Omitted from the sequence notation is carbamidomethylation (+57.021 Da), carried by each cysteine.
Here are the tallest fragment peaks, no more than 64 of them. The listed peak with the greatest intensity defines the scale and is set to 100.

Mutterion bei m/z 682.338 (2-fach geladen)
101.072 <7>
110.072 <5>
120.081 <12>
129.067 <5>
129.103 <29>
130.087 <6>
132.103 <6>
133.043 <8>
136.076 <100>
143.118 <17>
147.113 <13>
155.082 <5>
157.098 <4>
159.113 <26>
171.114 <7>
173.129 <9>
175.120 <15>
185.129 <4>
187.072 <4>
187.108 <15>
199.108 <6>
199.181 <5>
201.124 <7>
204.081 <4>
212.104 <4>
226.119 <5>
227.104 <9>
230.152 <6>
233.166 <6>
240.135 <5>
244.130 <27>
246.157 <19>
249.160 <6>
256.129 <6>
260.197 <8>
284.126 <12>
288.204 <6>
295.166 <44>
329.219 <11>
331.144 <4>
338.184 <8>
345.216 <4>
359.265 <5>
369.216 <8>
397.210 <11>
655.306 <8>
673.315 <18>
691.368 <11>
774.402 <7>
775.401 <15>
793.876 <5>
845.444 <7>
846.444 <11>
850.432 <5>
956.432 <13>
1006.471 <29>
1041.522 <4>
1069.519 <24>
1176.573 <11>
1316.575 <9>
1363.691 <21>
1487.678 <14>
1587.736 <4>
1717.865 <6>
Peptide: TKQEGEPEGLYL (secure)
Theoretical neutral mass: 1362.6667 Da; Intensity explained: 39%; Bonds covered: 6 of 11; Residues whose order the peaks leave open: T1-K2, E4-E6, P7-G9
Assignments:
101.072 <7> (Imm-Q)
110.072 <5> (unassigned)
120.081 <12> (unassigned)
129.067 <5> (unassigned)
129.103 <29> (unassigned)
130.087 <6> (unassigned)
132.103 <6> (y1)
133.043 <8> (unassigned)
136.076 <100> (Imm-Y)
143.118 <17> (unassigned)
147.113 <13> (unassigned)
155.082 <5> (unassigned)
157.098 <4> (unassigned)
159.113 <26> (unassigned)
171.114 <7> (unassigned)
173.129 <9> (unassigned)
175.120 <15> (unassigned)
185.129 <4> (unassigned)
187.072 <4> (unassigned)
187.108 <15> (unassigned)
199.108 <6> (unassigned)
199.181 <5> (unassigned)
201.124 <7> (unassigned)
204.081 <4> (unassigned)
212.104 <4> (unassigned)
226.119 <5> (unassigned)
227.104 <9> (unassigned)
230.152 <6> (b2)
233.166 <6> (unassigned)
240.135 <5> (unassigned)
244.130 <27> (unassigned)
246.157 <19> (unassigned)
249.160 <6> (unassigned)
256.129 <6> (unassigned)
260.197 <8> (unassigned)
284.126 <12> (internal GEP)
288.204 <6> (unassigned)
295.166 <44> (y2)
329.219 <11> (unassigned)
331.144 <4> (unassigned)
338.184 <8> (unassigned)
345.216 <4> (unassigned)
359.265 <5> (unassigned)
369.216 <8> (unassigned)
397.210 <11> (internal PEGL)
655.306 <8> (b6-H2O)
673.315 <18> (b6)
691.368 <11> (y6)
774.402 <7> (unassigned)
775.401 <15> (unassigned)
793.876 <5> (unassigned)
845.444 <7> (unassigned)
846.444 <11> (unassigned)
850.432 <5> (unassigned)
956.432 <13> (b9)
1006.471 <29> (y9)
1041.522 <4> (a10)
1069.519 <24> (b10)
1176.573 <11> (unassigned)
1316.575 <9> (unassigned)
1363.691 <21> (unassigned)
1487.678 <14> (unassigned)
1587.736 <4> (unassigned)
1717.865 <6> (unassigned)

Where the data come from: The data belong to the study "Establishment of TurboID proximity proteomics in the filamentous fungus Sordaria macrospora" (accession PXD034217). The sample analysed here came from Sordaria macrospora. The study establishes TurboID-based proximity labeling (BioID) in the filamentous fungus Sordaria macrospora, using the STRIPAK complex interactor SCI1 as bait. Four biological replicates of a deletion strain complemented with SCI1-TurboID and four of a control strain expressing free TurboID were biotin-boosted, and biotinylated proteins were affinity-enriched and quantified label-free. The protease here was trypsin. Instrument used: Q Exactive HF. Note that fragments of known charge are reported as if singly charged.